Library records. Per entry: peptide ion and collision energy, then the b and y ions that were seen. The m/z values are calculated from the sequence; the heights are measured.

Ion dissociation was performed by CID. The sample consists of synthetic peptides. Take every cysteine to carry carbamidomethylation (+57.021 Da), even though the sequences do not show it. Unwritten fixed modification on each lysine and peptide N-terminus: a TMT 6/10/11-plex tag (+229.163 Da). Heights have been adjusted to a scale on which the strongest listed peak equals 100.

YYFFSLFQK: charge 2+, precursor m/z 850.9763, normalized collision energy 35
376.276 45 y1
393.234 63 b1
499.797 3 y6(2+)
504.334 40 y2
556.297 75 b2
651.403 100 y3
654.863 2 y8(2+)
703.365 86 b3
764.487 48 y4
937.466 55 b5
998.587 83 y6
1050.550 51 b6
1145.656 74 y7
1197.618 35 b7
1308.719 67 y8
1325.677 24 b8

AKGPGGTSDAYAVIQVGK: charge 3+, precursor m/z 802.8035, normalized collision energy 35
301.207 2 b1
329.736 1 b2(2+)
330.716 2 y4(2+)
358.247 2 b3(2+)
376.276 17 y1
387.258 1 y5(2+)
433.297 36 y2
435.284 5 b5(2+)
463.795 1 b6(2+)
472.311 2 y7(2+)
514.319 3 b7(2+)
532.366 28 y3
553.842 2 y8(2+)
557.835 2 b8(2+)
589.361 2 y9(2+)
646.874 2 y10(2+)
650.867 11 b10(2+)
658.465 4 b2
660.424 35 y4
690.390 4 y11(2+)
715.487 6 b3
732.398 7 b11(2+)
740.914 5 y12(2+)
773.508 40 y5
812.539 2 b4
817.451 100 b13(2+)
846.462 2 y15(2+)
869.561 3 b5
872.577 14 y6
873.993 44 b14(2+)
874.973 31 y16(2+)
926.582 2 b6
938.022 32 b15(2+)
943.614 11 y7
987.557 56 b16(2+)
1016.067 8 b17(2+)
1027.630 2 b7
1053.602 2 y17(2+)
1106.677 4 y8
1114.662 2 b8
1177.714 8 y9
1229.689 4 b9
1300.726 2 b10
1463.789 1 b11
1534.827 1 b12
1633.895 2 b13
1746.979 1 b14

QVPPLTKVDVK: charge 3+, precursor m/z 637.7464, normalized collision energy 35
358.229 28 b1
376.276 5 y1
457.297 28 b2
475.344 29 y2
523.852 4 y5(2+)
574.376 5 y6(2+)
590.371 6 y3
611.900 6 b7(2+)
630.918 2 y7(2+)
661.434 4 b8(2+)
679.445 6 y8(2+)
689.440 5 y4
718.948 47 b9(2+)
727.971 100 y9(2+)
764.487 2 b5
768.482 4 b10(2+)
777.505 23 y10(2+)
865.534 2 b6
1357.882 1 y8

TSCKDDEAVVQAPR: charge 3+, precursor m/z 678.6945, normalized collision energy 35
272.172 6 y2
331.218 3 b1
335.206 2 y6(2+)
343.209 1 y3
418.250 2 b2
435.246 2 y8(2+)
468.273 2 b4(2+)
471.267 3 y4
525.786 55 b5(2+)
550.273 1 y10(2+)
570.336 12 y5
578.281 3 b3
583.300 100 b6(2+)
647.821 34 b7(2+)
683.340 6 b8(2+)
728.901 4 y11(2+)
732.874 30 b9(2+)
740.441 14 y7
782.408 22 b10(2+)
808.917 2 y12(2+)
846.437 23 b11(2+)
852.433 13 y13(2+)
869.484 40 y8
881.956 15 b12(2+)
930.482 15 b13(2+)
935.538 1 b4
984.511 26 y9
1050.565 2 b5
1099.538 1 y10
1294.635 2 b7
1365.672 1 b8

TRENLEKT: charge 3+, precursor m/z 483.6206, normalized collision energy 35
244.163 9 b2(2+)
308.684 10 b3(2+)
331.218 4 b1
360.229 1 y4(2+)
365.706 23 b4(2+)
422.248 14 b5(2+)
477.323 100 y2
486.769 6 b6(2+)
487.319 9 b2
559.822 7 y7(2+)
606.366 39 y3
616.362 19 b3
665.398 37 b7(2+)
719.450 10 y4
730.405 4 b4
833.493 3 y5
962.536 1 y6
972.531 1 b6

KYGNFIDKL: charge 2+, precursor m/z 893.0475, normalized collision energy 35
359.239 1 y4(2+)
489.360 76 y2
489.795 12 y6(2+)
534.816 1 b5(2+)
587.428 22 b1
591.358 3 b6(2+)
599.837 3 y8(2+)
604.387 5 y3
648.871 17 b7(2+)
717.471 8 y4
750.491 10 b2
807.513 4 b3
827.500 40 b8(2+)
864.539 7 y5
921.556 6 b4
978.582 4 y6
1035.604 12 y7
1068.624 7 b5
1181.708 7 b6
1198.667 23 y8
1296.735 100 b7

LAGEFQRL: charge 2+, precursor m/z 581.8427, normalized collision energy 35
288.203 3 y2
343.254 35 b1
410.719 3 y7(2+)
414.291 22 b2
416.262 5 y3
471.313 13 b3
516.295 61 b7(2+)
563.330 65 y4
600.355 100 b4
692.373 4 y5
747.424 37 b5
749.394 27 y6
820.431 60 y7
875.482 30 b6